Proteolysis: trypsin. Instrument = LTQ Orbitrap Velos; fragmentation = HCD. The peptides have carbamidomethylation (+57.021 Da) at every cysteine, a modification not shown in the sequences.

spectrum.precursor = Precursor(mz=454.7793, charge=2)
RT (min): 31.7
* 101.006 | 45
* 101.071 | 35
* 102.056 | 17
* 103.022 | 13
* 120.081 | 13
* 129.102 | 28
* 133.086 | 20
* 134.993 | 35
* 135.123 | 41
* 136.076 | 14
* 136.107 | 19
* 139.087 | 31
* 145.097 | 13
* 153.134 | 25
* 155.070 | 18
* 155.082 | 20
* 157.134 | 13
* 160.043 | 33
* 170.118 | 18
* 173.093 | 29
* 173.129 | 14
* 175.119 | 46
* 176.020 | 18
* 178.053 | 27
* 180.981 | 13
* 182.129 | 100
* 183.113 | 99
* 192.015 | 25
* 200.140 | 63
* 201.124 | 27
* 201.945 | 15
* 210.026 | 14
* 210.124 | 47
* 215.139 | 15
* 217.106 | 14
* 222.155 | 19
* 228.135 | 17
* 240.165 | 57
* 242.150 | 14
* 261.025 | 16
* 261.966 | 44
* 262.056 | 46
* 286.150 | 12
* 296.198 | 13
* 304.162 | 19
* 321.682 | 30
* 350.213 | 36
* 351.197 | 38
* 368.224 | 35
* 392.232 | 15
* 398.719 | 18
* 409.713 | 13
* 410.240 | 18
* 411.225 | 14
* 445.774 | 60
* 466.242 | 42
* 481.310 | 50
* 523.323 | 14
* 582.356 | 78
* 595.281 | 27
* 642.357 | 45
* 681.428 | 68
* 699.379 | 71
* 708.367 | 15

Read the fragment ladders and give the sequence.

Precursor m/z 454.7793 at 2+ works out to 907.544 Da neutral mass.

Series: y; read from: C-terminus; start: water plus a proton (19.018):
y1 153.134: +134.116 = K(+6.02)
y2 240.165: +87.031 = S
y3 368.224: +128.059 = Q
y4 481.310: +113.086 = L/I
y5 582.356: +101.046 = T
y6 681.428: +99.072 = V
MH+ exceeds the last y ion by 227.12, corresponding to a gap (could be A + R, or L/I + N, or Q + V, in either order)

That gives (227.12 Da)VTLQSK(+6.02); these steps do not settle the rest. Each L may be isoleucine.

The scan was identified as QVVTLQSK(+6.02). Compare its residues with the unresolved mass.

- QV: calculated 227.127, observed 227.12
The peptide's calculated mass is 907.543 Da.

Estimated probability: 99%
Interpreted peaks:
101.071	a1
135.123	y1-H2O
136.107	y1-NH3
153.134	y1
200.140	a2
210.124	b2-H2O
222.155	y2-H2O
228.135	b2
240.165	y2
350.213	y3-H2O
351.197	y3-NH3
368.224	y3
410.240	b4-H2O
411.225	b4-NH3
445.774	prec-H2O 2+
481.310	y4
523.323	b5-H2O
582.356	y5
681.428	y6